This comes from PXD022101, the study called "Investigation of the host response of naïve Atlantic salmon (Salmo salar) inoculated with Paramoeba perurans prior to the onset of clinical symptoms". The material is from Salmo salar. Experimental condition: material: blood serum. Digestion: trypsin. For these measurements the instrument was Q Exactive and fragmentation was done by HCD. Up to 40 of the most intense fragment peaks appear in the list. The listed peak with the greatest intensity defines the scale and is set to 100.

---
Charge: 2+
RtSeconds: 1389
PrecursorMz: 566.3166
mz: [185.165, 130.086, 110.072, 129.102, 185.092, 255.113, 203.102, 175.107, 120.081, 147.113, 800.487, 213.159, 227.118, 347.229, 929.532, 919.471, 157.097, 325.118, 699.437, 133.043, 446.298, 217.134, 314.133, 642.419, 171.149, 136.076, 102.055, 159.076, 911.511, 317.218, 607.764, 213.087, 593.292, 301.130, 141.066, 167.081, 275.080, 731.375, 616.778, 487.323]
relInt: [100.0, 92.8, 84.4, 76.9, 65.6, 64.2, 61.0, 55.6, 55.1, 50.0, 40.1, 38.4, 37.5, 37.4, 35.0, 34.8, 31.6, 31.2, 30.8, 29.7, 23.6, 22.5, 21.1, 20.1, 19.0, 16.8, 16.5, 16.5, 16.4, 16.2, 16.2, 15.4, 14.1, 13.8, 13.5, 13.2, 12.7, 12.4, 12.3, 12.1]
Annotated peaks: Imm-E at 102.055, y1-18 at 129.102, y1-17 at 130.086, y1 at 147.113, a2 at 185.165, b2 at 213.159, y3 at 317.218, y5 at 487.323, y9 at 919.471
Top hit: VLSTEDGLVAK 90%
Modified residues: none
Chemical formula: C49H86N12O18
Mass error: +0.3 ppm
Matched intensity: 32%
Backbone bonds with an ion: 4 of 10
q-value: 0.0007
From protein: Sulfhydryl oxidase (LOC106613912, A0A1S3T6E8)
Protein positions: 227-237
Observed mass: 1130.619 Da
Order taken from the database: V1-L2, S3-D6, G7-L8, V9-A10